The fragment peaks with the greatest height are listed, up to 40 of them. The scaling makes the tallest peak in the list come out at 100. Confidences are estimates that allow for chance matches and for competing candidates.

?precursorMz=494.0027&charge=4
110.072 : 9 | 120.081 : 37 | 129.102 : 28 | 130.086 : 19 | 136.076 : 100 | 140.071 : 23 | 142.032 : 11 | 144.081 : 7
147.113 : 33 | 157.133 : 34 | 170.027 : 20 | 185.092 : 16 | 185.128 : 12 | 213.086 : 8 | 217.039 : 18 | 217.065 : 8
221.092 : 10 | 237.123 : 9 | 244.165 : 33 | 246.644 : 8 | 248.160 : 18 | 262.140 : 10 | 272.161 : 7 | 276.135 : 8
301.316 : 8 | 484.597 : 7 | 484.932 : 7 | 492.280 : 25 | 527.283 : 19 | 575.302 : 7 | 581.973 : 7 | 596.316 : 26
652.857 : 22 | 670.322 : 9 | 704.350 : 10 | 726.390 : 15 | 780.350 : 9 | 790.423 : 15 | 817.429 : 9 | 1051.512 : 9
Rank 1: ETYGAFLHRYGSVPFTK
Reliability: 0.90
Elemental formula: C93H133N23O25 | Theoretical neutral mass: 1971.9843 Da | Cleavages seen: 7 of 16 | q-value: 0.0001 | Precursor neutral mass: 1971.982 Da | Residues whose order the peaks leave open: E1-Y3, G4-A5, H8-V13, P14-F15
Peak annotations:
  110.072 imm. H
  120.081 imm. F
  129.102 y1-H2O
  130.086 y1-NH3
  136.076 imm. Y
  147.113 y1
  213.086 b2-H2O
  221.092 internal-YG
  246.644 y4^2
  248.160 y2
  276.135 internal-GAF
  484.597 y12^3
  484.932 y12^3+i
  492.280 y4
  527.283 y14^3
  596.316 y10^2
  652.857 y11^2
  726.390 y12^2
  790.423 y14^2

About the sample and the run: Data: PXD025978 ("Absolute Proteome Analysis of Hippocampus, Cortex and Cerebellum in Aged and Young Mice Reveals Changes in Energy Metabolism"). Sample: Mus musculus. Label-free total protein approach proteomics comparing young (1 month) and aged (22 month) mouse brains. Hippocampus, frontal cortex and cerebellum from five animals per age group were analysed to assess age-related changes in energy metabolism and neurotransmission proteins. Conditions of this sample: strain: C57BL/10J; extract: SDS lysate, MED FASP LysC and trypsin digest. The protein sample was treated with trypsin for digestion. Note that the data were acquired on Q Exactive HF with HCD fragmentation.